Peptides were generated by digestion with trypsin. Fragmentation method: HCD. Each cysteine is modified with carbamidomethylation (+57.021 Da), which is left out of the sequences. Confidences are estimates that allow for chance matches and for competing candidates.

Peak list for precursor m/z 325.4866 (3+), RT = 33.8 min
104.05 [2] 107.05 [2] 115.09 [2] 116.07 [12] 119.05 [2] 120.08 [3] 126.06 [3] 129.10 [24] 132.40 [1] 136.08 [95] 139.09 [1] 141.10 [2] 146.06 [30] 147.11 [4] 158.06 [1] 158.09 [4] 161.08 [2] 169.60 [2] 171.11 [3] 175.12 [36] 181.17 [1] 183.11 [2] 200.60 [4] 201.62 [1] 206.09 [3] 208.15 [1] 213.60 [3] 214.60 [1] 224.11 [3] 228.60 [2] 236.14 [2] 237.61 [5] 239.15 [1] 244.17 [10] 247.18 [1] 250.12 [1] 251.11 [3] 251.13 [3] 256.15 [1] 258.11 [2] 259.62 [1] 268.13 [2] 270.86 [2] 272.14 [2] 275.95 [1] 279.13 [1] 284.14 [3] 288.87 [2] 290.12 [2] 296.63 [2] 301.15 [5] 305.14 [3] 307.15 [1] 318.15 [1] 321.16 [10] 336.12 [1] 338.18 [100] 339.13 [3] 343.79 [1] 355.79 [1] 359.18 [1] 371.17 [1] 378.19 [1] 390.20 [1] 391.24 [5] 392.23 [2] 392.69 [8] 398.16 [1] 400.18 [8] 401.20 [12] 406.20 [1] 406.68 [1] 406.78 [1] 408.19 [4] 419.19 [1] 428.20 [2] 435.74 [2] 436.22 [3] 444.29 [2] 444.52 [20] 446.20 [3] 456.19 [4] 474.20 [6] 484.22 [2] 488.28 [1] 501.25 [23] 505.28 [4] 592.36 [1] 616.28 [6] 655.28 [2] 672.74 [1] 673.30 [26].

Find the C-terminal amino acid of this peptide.
It is arginine (R).

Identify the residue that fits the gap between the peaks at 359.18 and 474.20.
It works out to 115.02, which fits aspartate (D) (residue mass 115.03).

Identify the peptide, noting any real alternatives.
[Acetyl]-MKGDYYR
Confidence in the match: 0.99
Other possibilities: none

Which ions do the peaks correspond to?
104.05 M immonium
136.08 Y immonium
146.06 a(1)
158.09 y(1)-NH3
161.08 y(2)-NH3^2+
169.60 y(2)^2+
175.12 y(1)
228.60 b(4)-H2O^2+
237.61 b(4)^2+
251.13 y(3)^2+
284.14 b(2)-H2O
301.15 KGD internal
321.16 y(2)-NH3
336.12 GDY internal
338.18 y(2)
359.18 b(3)
392.69 y(6)-NH3^2+
401.20 y(6)^2+
456.19 b(4)-H2O
474.20 b(4)
484.22 y(3)-NH3
501.25 y(3)
616.28 y(4)
655.28 y(5)-H2O
673.30 y(5)

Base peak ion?
The ion at m/z 338.18 is y(2), corresponding to the last 2 residues (YR), charge 1+.

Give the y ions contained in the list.
y1, y2, y3, y4, y5 and y6.

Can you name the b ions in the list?
b3 and b4.

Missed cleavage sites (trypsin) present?
Yes; the enzyme missed 1, after K2.